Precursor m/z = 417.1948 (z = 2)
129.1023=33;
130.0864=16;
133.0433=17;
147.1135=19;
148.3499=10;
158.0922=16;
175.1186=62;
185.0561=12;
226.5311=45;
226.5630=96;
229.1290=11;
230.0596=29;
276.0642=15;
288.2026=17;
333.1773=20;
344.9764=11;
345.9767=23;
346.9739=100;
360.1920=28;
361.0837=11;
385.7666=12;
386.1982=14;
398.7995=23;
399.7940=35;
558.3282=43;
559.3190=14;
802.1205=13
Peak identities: y1 +K 147.1135, y3 +EG 333.1773, y5 +PK 558.3282, b2 +C(cam)D 276.0642, y1-H2O 129.1023, y1-NH3 130.0864, a1 133.0433
Rank 1: C(cam)DPKEGK - 0.85 or other - 0.15
Molecular formula: C33H56N10O13S
Calculated mass: 832.3749 Da
Precursor error: +0.2 ppm
Explained intensity: 22%
Bond coverage: 3 of 6
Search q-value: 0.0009
Observed mass: 832.375 Da
Residues whose order the peaks leave open: C1-D2, P3-K4, E5-G6

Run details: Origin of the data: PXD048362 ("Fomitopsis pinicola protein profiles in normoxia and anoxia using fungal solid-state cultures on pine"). Species: Fomitopsis pinicola. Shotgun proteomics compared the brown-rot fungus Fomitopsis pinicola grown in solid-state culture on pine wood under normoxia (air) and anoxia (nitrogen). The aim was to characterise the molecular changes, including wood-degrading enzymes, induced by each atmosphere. The protease used was trypsin. MS instrument: Orbitrap Exploris 480.